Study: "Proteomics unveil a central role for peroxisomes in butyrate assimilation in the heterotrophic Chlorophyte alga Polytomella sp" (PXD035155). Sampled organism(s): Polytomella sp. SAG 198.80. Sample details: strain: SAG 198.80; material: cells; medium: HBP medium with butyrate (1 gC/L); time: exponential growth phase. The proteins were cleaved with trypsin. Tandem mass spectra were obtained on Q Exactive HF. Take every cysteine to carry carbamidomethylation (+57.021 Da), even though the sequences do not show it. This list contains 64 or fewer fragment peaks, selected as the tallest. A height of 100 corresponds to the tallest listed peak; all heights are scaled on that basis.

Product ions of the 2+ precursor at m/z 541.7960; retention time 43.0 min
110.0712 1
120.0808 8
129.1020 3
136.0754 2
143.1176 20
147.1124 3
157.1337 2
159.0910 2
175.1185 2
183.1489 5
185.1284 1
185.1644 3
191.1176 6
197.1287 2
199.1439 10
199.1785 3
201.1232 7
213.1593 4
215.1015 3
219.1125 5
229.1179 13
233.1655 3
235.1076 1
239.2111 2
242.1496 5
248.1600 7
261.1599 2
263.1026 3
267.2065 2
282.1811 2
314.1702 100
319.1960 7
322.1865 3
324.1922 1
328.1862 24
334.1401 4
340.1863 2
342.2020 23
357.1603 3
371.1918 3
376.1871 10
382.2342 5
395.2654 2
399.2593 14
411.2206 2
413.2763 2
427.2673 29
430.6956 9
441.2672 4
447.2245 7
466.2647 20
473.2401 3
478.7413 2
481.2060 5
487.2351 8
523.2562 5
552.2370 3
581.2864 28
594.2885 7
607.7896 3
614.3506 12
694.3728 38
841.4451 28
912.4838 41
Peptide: GIAFIDFATK
Chance of being right: 99%
Other possibilities: none
Modifications: none
Elemental formula: C52H79N11O14
Theoretical neutral mass: 1081.5808 Da
Intensity explained: 40%
Backbone bonds with an ion: 8 of 9
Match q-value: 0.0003
Stretches of unproven order: G1-I2
What each peak is: imm F at 120.08, y1-H2O at 129.10, a2 at 143.12, y1 at 147.11, b3 at 242.15, y2 at 248.16, y3 at 319.20, internal-DFA at 334.14, internal-FID at 376.19, internal-AFID at 447.22, y4 at 466.26, internal-FIDF at 523.26, y5 at 581.29, y6 at 694.37, y7 at 841.45, y8 at 912.48